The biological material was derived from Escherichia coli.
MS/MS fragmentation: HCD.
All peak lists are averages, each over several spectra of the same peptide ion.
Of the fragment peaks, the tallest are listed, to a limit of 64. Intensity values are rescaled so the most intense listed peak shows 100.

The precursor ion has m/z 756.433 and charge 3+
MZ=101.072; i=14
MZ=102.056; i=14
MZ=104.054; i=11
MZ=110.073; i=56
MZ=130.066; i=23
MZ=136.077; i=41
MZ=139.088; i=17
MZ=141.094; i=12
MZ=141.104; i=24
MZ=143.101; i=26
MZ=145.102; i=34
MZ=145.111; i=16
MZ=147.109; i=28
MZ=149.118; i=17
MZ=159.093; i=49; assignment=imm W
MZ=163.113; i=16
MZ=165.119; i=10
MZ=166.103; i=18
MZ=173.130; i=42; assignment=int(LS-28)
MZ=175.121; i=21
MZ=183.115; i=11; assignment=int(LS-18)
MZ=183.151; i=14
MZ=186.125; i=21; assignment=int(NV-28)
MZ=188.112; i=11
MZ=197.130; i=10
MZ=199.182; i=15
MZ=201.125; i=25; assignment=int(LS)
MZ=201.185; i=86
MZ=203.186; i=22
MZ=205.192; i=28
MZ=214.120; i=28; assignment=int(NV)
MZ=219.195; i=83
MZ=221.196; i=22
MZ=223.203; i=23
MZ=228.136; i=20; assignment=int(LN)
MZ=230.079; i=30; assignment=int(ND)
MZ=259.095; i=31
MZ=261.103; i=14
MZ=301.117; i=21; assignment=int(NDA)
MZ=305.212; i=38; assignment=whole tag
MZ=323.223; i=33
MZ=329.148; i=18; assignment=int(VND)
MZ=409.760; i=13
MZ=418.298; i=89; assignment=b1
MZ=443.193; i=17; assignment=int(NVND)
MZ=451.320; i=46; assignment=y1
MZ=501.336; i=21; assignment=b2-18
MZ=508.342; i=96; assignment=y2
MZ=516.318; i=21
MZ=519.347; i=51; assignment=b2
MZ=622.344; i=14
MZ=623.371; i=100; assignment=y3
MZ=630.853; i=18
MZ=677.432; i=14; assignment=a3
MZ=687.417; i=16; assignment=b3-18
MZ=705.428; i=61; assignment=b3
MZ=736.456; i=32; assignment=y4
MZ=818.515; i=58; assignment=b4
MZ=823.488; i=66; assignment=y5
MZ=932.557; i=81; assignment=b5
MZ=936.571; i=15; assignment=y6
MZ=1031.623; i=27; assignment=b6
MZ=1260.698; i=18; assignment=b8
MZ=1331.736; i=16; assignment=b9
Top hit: [iTRAQ8plex]-LTWLNVNDALSIDGK[iTRAQ8plex] - secure, 99%
Molecular formula: C88[13C]14H167N25[15N]2O30
Calculated mass: 2266.2783 Da
Cleavages seen: 13 of 14